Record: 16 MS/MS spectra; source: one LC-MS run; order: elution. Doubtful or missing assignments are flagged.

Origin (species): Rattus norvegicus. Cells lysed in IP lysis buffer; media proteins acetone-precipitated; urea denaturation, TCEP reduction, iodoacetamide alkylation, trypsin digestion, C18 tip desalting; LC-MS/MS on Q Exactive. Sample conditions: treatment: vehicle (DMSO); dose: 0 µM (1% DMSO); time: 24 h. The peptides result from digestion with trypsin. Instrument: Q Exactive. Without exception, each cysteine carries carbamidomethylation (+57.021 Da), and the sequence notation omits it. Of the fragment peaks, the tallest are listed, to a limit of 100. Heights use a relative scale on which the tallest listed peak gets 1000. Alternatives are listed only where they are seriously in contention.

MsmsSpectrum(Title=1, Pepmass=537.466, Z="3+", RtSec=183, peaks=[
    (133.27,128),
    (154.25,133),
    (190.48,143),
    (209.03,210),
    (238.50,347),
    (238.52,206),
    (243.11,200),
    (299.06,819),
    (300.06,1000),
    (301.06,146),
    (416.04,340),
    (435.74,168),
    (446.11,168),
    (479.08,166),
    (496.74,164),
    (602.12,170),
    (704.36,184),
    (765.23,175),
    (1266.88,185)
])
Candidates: unknown
Observed mass: 1609.376 Da

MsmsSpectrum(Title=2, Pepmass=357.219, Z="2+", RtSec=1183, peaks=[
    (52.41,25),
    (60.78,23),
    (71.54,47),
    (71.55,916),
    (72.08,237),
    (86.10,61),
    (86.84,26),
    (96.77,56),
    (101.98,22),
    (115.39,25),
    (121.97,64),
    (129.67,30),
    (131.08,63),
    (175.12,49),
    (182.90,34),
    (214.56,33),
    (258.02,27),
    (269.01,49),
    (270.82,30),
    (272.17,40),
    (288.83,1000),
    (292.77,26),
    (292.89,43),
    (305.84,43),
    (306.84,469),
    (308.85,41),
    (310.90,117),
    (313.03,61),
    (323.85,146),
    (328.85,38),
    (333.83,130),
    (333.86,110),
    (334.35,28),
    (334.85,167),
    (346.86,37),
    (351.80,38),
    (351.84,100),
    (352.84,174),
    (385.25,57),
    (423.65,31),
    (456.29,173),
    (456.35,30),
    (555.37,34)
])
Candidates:
* GTVAIPR (likely, 65%)
* TVGALPR (unlikely, 15%)
Different peptides fit this precursor.
Observed mass: 712.423 Da
Annotated peaks for the first candidate:
- 72.08: imm(V)
- 86.10: imm(L/I)
- 131.08: a2
- 175.12: y1
- 272.17: y2
- 385.25: y3
- 456.29: y4
- 555.37: y5

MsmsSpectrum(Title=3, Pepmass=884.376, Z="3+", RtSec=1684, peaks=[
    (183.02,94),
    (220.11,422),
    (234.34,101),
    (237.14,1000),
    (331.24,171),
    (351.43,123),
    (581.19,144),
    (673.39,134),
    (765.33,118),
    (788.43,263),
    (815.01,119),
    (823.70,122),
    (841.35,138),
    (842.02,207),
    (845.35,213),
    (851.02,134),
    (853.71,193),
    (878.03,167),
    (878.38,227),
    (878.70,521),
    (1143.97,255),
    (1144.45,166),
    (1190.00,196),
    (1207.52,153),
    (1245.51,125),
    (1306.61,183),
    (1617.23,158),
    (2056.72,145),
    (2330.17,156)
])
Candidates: unknown
Observed mass: 2650.106 Da

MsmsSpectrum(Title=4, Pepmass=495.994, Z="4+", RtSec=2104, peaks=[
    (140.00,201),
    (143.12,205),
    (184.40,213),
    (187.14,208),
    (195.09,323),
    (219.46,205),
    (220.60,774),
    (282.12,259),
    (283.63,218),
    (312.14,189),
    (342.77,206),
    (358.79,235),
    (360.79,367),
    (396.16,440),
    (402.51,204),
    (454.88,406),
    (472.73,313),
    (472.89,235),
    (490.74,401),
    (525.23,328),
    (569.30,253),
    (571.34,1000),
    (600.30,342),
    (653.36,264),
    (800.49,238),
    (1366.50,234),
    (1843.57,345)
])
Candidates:
* HGSWGSGLDM[+15.9949]HTKPWIR (probable, 85%)
Calculated mass: 1979.9424 Da
Matched intensity: 29%
Backbone bonds with an ion: 6 of 16
Observed mass: 1979.947 Da
Order not shown by the fragments: H1-G2, W4-G5, S6-L8, D9-H11, T12-K13, P14-R17
Annotated peaks:
- 195.09: b2
- 282.12: b3
- 525.23: b5
- 571.34: y4
- 600.30: y9^2+
- 800.49: y6

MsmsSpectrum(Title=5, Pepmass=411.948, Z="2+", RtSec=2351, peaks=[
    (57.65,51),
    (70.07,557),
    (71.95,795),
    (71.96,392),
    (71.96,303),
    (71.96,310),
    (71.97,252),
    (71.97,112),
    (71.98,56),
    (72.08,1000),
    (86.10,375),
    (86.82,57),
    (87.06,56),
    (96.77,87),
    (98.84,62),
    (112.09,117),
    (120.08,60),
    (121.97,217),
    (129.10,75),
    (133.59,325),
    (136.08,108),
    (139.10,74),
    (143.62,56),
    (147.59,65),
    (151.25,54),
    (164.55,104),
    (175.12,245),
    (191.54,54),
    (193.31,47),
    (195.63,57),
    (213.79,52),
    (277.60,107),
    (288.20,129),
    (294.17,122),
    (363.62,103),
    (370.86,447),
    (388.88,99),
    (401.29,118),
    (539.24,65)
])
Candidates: no peptide assigned
Observed mass: 821.881 Da

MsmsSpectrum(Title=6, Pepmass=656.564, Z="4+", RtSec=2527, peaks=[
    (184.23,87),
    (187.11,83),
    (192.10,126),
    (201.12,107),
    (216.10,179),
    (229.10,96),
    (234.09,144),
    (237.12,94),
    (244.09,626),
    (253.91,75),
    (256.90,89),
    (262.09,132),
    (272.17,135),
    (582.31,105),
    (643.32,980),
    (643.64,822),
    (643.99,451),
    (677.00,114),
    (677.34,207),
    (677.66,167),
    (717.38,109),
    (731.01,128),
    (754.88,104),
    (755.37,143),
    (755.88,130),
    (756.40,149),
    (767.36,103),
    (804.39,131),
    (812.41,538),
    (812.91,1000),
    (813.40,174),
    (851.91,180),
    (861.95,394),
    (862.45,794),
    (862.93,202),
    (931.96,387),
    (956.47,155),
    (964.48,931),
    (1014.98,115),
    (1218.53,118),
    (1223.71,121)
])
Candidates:
* GIYTCTPQGIWKNEEEGEKMPR (likely, 70%)
Observed mass: 2622.227 Da
Annotated peaks:
- 272.17: y2
- 582.31: int(PQGIW)
- 643.32: y16^3+
- 677.00: y17^3+
- 677.34: y17^3+ iso1
- 717.38: y6
- 851.91: y14^2+
- 964.48: y16^2+
- 1014.98: y17^2+
- 1218.53: y10

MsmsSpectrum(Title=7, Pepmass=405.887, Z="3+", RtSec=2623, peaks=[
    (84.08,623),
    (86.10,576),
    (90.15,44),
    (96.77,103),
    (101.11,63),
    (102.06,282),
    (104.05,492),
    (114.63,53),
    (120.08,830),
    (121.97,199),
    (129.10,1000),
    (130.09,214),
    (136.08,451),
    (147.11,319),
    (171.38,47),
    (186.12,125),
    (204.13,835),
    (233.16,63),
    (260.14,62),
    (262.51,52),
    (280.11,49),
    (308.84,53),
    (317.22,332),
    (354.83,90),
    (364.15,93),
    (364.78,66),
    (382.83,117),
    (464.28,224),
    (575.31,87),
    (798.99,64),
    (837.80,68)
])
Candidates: no confident match
Observed mass: 1214.639 Da

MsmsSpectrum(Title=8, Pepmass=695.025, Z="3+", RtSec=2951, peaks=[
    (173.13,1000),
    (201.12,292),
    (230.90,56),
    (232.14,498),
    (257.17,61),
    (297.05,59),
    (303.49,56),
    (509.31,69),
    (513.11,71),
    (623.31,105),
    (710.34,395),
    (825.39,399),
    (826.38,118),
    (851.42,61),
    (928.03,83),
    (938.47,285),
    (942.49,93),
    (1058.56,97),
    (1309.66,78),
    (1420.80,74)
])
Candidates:
* SLTDKTEKELLDSYIDGR (probable, 90%)
Calculated mass: 2082.0481 Da
Matched intensity: 75%
Backbone bonds with an ion: 6 of 17
Observed mass: 2082.053 Da
Order not shown by the fragments: S1-L2, T3-L10, Y14-D16, G17-R18
Annotated peaks:
- 173.13: a2
- 201.12: b2
- 232.14: y2
- 623.31: y5
- 710.34: y6
- 825.39: y7
- 938.47: y8

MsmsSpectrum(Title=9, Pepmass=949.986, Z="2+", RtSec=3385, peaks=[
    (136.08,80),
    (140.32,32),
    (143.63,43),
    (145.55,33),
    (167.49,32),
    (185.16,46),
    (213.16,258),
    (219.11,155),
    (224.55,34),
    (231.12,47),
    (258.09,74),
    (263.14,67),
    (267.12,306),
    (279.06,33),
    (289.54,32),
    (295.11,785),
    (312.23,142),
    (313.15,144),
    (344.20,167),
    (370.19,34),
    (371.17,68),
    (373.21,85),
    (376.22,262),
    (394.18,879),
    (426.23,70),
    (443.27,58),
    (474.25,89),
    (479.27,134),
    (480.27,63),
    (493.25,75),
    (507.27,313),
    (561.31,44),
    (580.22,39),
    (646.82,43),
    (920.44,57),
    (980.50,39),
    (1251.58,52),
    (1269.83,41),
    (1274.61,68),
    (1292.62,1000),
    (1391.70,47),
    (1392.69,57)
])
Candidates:
* YMVLVPSQLYTETPEK picked at isotope +1 (possible, 55%)
Observed mass: 1897.957 Da (M+1 peak)
Annotated peaks:
- 136.08: imm(Y)
- 231.12: int(MV)
- 267.12: a2
- 295.11: b2
- 373.21: y3
- 394.18: b3
- 443.27: int(MVLV)
- 474.25: y4
- 479.27: a4
- 507.27: b4
- 646.82: y11^2+
- 980.50: y8
- 1391.70: y12

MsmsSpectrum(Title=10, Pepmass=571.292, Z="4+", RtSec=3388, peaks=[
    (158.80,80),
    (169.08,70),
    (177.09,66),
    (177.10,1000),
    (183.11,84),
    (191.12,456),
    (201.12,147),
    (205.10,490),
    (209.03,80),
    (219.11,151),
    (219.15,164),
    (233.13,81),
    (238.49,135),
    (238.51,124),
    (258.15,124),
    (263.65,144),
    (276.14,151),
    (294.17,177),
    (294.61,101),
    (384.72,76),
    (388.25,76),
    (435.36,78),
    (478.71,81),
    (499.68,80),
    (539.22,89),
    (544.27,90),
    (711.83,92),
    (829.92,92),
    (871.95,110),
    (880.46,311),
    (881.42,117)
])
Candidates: unassigned
Observed mass: 2281.139 Da

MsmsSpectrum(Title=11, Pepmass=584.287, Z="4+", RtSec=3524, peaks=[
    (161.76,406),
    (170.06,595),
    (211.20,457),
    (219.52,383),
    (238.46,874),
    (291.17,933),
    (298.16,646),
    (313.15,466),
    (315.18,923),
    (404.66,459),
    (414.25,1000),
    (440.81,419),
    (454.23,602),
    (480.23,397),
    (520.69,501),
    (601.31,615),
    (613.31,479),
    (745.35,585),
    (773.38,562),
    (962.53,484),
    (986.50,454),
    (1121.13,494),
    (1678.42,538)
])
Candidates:
* WKVPFDPRDTFQSEFYSGK (probable, 90%)
Calculated mass: 2333.1117 Da
Matched intensity: 43%
Backbone bonds with an ion: 6 of 18
Observed mass: 2333.119 Da
Order not shown by the fragments: W1-K2, P4-D6, P7-E14, S17-K19
Annotated peaks:
- 291.17: y3
- 298.16: b2-NH3
- 315.18: b2
- 414.25: b3
- 454.23: y4
- 601.31: y5
- 613.31: b10-NH3^2+
- 773.38: b6

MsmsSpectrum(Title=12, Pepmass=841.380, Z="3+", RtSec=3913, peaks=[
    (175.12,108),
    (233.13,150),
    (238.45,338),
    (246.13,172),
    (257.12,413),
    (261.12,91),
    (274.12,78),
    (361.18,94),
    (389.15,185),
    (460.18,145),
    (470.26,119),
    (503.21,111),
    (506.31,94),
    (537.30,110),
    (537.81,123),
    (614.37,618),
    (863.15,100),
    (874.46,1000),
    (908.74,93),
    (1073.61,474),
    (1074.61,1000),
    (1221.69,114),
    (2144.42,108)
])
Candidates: no confident match
Observed mass: 2521.118 Da

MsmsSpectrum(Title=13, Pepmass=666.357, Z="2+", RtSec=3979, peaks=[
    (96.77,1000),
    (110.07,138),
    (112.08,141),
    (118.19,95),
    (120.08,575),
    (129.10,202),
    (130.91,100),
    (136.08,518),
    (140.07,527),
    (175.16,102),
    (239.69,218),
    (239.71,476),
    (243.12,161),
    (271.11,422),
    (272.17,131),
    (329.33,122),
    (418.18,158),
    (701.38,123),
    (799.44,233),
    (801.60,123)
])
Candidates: not identified
Observed mass: 1330.699 Da

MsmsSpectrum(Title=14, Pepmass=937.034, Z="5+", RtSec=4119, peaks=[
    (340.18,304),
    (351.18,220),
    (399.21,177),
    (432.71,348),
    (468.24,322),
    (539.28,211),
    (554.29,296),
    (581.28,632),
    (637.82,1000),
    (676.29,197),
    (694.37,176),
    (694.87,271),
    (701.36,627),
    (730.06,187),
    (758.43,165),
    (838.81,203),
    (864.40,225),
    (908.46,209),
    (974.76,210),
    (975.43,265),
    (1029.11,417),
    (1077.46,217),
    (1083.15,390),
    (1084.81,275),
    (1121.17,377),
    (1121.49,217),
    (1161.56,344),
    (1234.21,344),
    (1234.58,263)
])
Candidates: no confident match
Observed mass: 4680.134 Da

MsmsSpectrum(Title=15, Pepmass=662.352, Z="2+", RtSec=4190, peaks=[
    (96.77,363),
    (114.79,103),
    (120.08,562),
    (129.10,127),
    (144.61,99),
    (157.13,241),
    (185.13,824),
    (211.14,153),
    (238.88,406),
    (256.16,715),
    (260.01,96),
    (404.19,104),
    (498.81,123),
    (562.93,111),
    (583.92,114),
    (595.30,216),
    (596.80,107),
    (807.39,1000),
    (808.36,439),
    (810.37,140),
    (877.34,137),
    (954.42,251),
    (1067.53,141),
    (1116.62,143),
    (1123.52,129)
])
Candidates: not identified
Observed mass: 1322.689 Da

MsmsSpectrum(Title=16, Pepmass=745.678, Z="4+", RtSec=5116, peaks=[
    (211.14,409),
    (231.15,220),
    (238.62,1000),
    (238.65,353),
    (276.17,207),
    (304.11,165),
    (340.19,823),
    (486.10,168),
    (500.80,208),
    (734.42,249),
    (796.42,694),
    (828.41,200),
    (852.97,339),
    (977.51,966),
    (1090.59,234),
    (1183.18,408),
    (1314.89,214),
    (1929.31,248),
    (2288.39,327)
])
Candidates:
* KFPLEPLITHVLPFEKINEAFDLLR (probable, 90%)
Calculated mass: 2978.6634 Da
Matched intensity: 47%
Backbone bonds with an ion: 7 of 24
Observed mass: 2978.683 Da
Order not shown by the fragments: K1-F2, P3-E5, P6-V11, P13-K16, N18-E19, A20-R25
Annotated peaks:
- 211.14: int(PL)
- 276.17: b2
- 734.42: y6
- 796.42: y13^2+
- 852.97: y14^2+
- 977.51: y8
- 1090.59: y9
- 1183.18: y20^2+